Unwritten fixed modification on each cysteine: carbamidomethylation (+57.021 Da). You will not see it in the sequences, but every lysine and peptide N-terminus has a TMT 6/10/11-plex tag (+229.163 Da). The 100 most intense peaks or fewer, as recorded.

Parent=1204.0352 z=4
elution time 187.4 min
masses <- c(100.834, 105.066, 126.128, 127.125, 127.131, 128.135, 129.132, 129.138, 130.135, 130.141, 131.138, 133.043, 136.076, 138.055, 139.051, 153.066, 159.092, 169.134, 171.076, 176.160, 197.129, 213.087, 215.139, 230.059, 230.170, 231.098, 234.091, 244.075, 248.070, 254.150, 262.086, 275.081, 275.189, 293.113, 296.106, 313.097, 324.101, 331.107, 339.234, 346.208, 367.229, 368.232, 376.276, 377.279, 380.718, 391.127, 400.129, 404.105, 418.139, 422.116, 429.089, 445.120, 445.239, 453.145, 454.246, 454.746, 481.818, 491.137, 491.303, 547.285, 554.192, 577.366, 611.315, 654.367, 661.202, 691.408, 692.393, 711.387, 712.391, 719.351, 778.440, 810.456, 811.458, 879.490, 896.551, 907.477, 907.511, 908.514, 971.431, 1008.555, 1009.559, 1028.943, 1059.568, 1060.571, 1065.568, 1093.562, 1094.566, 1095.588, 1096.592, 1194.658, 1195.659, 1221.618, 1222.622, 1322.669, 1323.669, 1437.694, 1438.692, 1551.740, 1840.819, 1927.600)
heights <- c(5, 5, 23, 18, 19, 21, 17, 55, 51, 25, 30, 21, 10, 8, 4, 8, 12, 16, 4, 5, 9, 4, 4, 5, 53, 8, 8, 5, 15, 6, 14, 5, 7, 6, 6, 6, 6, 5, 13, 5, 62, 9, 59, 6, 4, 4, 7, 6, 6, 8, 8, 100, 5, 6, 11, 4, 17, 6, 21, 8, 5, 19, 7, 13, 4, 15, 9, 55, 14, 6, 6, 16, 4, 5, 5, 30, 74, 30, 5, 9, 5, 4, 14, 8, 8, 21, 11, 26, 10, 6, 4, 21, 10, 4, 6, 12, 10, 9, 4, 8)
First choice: HPINSEWQTDNCETCTCYETEISCCTLVSTPVGYDK
P(correct): 99%
Other possibilities: none
Elemental formula: C196[13C]8H312N50[15N]2O72S5
Explained intensity: 82%
Bonds covered: 21 of 35
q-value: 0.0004
Protein match: Beta-microseminoprotein (MSMB, P08118)
Protein's organism: Homo sapiens
Annotated peaks:
mz,ion
126.13,reporter ion
127.13,reporter ion
127.13,reporter ion
128.14,reporter ion
129.13,reporter ion
129.14,reporter ion
130.14,reporter ion
130.14,reporter ion
131.14,reporter ion
133.04,immonium C(cam)
136.08,immonium Y
159.09,immonium W
169.13,int. PV-CO
197.13,int. PV
213.09,int. ET-H2O
215.14,int. TL
230.06,int. SC-H2O
230.17,intact tag
231.10,int. ET
234.09,int. TC-CO
244.08,int. TC-H2O
248.07,int. SC
254.15,int. PVG
262.09,int. TC
275.08,int. NC
293.11,int. YE
296.11,int. CY-CO
324.10,int. CY
339.23,a1
346.21,b4^2
367.23,b1
368.23,b1 isotope
376.28,y1
377.28,y1 isotope
380.72,b5-H2O^2
391.13,int. CET
404.11,int. CTC-H2O
422.12,int. CTC
445.24,b6-H2O^2
453.15,int. CYE
454.25,b6^2
454.75,b6^2 isotope
491.30,y2
547.29,b7^2
554.19,int. TCYE
577.37,b3
611.32,b8^2
654.37,y3
691.41,b4
711.39,y4
712.39,y4 isotope
719.35,b10^2
778.44,b5
810.46,y5
811.46,y5 isotope
879.49,a6
907.48,b6
907.51,y6
908.51,y6 isotope
971.43,b14^2
1008.56,y7
1009.56,y7 isotope
1065.57,a7
1093.56,b7
1094.57,b7 isotope
1095.59,y8
1096.59,y8 isotope
1194.66,y9
1195.66,y9 isotope
1221.62,b8
1222.62,b8 isotope
1322.67,b9
1323.67,b9 isotope
1437.69,b10
1438.69,b10 isotope
1551.74,b11
1840.82,b13

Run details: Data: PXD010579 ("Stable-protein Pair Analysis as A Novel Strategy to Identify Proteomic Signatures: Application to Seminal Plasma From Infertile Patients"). Organism: Homo sapiens. Protease used: trypsin. Run on LTQ Orbitrap Velos, fragmented with HCD.